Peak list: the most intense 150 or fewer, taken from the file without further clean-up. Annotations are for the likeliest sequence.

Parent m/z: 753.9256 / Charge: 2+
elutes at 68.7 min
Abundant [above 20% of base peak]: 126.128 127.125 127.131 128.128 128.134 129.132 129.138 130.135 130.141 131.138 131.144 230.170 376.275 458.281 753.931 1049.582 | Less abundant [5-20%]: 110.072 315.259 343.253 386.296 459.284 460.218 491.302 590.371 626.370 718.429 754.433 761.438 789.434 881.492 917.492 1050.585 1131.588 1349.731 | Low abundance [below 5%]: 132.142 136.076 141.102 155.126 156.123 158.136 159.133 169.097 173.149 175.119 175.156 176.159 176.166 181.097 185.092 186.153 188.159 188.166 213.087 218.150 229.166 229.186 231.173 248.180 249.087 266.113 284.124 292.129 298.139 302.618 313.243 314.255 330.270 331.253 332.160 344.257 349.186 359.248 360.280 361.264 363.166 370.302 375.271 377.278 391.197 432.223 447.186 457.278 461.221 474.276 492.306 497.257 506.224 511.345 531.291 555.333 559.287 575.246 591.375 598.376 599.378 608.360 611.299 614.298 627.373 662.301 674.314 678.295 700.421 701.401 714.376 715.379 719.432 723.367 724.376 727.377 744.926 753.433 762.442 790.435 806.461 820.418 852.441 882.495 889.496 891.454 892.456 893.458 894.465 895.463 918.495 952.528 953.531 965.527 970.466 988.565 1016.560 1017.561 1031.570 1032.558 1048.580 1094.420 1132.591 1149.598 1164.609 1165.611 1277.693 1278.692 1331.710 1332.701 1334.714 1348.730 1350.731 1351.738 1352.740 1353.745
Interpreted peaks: 126.128 reporter ion; 127.125 reporter ion; 127.131 reporter ion; 128.128 reporter ion; 128.134 reporter ion; 129.132 reporter ion; 129.138 reporter ion; 130.135 reporter ion; 130.141 reporter ion; 131.138 reporter ion; 131.144 reporter ion; 132.142 reporter ion isotope; 136.076 Imm-Y; 141.102 int(PA-CO); 169.097 int(PA); 185.092 int(DP-CO); 213.087 int(DP); 230.170 tag ion; 231.173 tag ion isotope; 284.124 int(DPA); 292.129 int(YQ); 315.259 a1; 332.160 int(PAY); 343.253 b1; 344.257 b1 isotope; 359.248 y1-NH3; 363.166 int(AYQ); 376.275 y1; 377.278 y1 isotope; 391.197 int(YQV); 447.186 int(DPAY); 458.281 b2; 459.284 b2 isotope; 460.218 int(PAYQ); 461.221 int(PAYQ) isotope; 474.276 y2-NH3; 491.302 y2; 492.306 y2 isotope; 506.224 int(YQVD); 555.333 b3; 559.287 int(PAYQV); 590.371 y3; 591.375 y3 isotope; 598.376 a4; 599.378 a4 isotope; 608.360 b4-H2O; 626.370 b4; 627.373 b4 isotope; 674.314 int(PAYQVD); 700.421 y4-H2O; 701.401 y4-NH3; 718.429 y4; 719.432 y4 isotope; 744.926 p-H2O 2+; 753.931 p 2+; 754.433 p 2+ isotope; 761.438 a5; 762.442 a5 isotope; 789.434 b5; 790.435 b5 isotope; 881.492 y5; 882.495 y5 isotope; 889.496 a6; 917.492 b6; 918.495 b6 isotope; 952.528 y6; 953.531 y6 isotope; 988.565 a7; 1016.560 b7; 1017.561 b7 isotope; 1031.570 y7-H2O; 1032.558 y7-NH3; 1049.582 y7; 1050.585 y7 isotope; 1131.588 b8; 1132.591 b8 isotope; 1164.609 y8; 1165.611 y8 isotope
Peptide: (tmt)-LDPAYQVDK(tmt) 99%
Mods: a TMT 6/10/11-plex tag on the N-terminus and a TMT 6/10/11-plex tag on K9 | Elemental formula: C63[13C]8H113N13[15N]2O20 | Error: -8.6 ppm | Matched intensity: 88% | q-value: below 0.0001 | Measured neutral mass: 1505.837 Da

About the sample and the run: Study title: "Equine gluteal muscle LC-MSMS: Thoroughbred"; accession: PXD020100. Organism: Equus caballus. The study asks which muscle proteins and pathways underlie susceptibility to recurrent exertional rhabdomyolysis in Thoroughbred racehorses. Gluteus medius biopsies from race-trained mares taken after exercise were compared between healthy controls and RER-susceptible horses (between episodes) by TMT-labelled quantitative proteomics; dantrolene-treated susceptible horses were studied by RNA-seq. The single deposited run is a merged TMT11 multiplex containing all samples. Recorded for this sample: strain: Thoroughbred; material: gluteus medius muscle; mixed groups: 5 RER-susceptible and 5 control horses in one TMT11 multiplex. Proteins were proteolysed with trypsin. Run on Q Exactive HF.